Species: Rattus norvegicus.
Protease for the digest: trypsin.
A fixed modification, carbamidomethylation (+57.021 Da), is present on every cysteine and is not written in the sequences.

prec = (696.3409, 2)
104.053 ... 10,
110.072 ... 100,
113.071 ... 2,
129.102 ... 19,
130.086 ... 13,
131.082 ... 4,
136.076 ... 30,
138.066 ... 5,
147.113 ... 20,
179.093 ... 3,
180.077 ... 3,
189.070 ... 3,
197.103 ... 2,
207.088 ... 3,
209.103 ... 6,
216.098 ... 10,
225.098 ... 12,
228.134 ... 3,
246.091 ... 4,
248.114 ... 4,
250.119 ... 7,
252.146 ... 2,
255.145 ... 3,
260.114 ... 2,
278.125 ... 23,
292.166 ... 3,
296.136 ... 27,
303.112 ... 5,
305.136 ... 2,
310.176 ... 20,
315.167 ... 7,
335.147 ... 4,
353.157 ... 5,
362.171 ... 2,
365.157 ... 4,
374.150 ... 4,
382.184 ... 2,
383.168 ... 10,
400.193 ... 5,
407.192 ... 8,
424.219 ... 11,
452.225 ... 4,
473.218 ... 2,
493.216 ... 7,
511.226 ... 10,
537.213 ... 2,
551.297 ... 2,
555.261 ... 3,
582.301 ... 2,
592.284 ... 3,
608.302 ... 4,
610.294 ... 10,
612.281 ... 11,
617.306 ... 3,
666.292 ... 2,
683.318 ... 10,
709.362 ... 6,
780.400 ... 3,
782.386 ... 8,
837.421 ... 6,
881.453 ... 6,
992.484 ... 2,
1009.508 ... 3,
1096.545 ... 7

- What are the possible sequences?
  1. SAHSQVVAGMNYK, probability 99%

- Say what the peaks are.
  104.053 -> M immonium, 110.072 -> H immonium, 129.102 -> y1-H2O+, 130.086 -> y1-NH3+, 131.082 -> a2+, 136.076 -> Y immonium, 147.113 -> y1+, 189.070 -> int(GM), 197.103 -> int(HS-CO), 207.088 -> int(HS-H2O), 209.103 -> int(AH), 216.098 -> int(SQ), 225.098 -> int(HS), 228.134 -> int(QV), 246.091 -> int(MN), 278.125 -> b3-H2O+, 292.166 -> y2-H2O+, 296.136 -> b3+, 303.112 -> int(GMN), 310.176 -> y2+, 315.167 -> int(SQV), 335.147 -> int(HSQ-H2O), 353.157 -> int(HSQ), 365.157 -> b4-H2O+, 374.150 -> int(AGMN), 383.168 -> b4+, 407.192 -> y3-NH3+, 424.219 -> y3+, 452.225 -> int(HSQV), 493.216 -> b5-H2O+, 511.226 -> b5+, 555.261 -> y4+, 582.301 -> a6+, 592.284 -> b6-H2O+, 608.302 -> y11-H2O++, 610.294 -> b6+, 612.281 -> y5+, 617.306 -> y11++, 666.292 -> y6-NH3+, 683.318 -> y6+, 709.362 -> b7+, 780.400 -> b8+, 782.386 -> y7+, 837.421 -> b9+, 881.453 -> y8+, 992.484 -> y9-NH3+, 1009.508 -> y9+, 1096.545 -> y10+

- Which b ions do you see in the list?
  b3, b4, b5, b6, b7, b8 and b9.

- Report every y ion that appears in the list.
  y1, y2, y3, y4, y5, y6, y7, y8, y9, y10 and y11.

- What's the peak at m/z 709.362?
  That peak, m/z 709.362, is b7+: the first 7 residues (SAHSQVV), charge 1+.

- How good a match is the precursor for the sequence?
  The m/z calculates to 696.3404, so the error is +0.7 ppm.